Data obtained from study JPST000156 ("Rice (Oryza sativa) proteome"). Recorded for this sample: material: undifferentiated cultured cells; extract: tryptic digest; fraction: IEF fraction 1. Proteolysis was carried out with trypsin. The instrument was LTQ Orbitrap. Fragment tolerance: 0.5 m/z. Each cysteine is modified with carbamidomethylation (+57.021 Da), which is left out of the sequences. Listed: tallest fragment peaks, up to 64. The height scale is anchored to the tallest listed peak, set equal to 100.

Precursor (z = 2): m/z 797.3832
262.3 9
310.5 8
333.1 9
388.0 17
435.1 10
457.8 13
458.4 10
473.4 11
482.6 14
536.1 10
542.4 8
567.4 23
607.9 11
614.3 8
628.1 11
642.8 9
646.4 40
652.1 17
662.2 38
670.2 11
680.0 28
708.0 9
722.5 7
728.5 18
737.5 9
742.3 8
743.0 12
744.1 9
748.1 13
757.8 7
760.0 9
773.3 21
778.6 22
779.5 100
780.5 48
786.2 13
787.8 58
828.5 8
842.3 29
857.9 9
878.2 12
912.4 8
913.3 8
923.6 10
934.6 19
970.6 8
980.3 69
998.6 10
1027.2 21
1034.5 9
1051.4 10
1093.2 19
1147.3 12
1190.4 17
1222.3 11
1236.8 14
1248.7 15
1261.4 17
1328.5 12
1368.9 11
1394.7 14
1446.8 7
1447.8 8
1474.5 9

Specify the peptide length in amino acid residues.
A total of 15 residues.

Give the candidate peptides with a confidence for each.
IEEELGDAAVYAGEK
Assignment confidence: 0.99

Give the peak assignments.
333.1 y(3), 567.4 y(5), 614.3 b(5), 786.2 b(7), 980.3 y(10), 1027.2 b(10), 1093.2 y(11), 1190.4 b(11), 1222.3 y(12), 1261.4 b(12)

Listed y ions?
y3, y5, y10, y11 and y12.

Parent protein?
phosphopyruvate hydratase (OsJ_20044, B9FRD6), residues 440 to 454 (not unique: other genes encoding it, 1).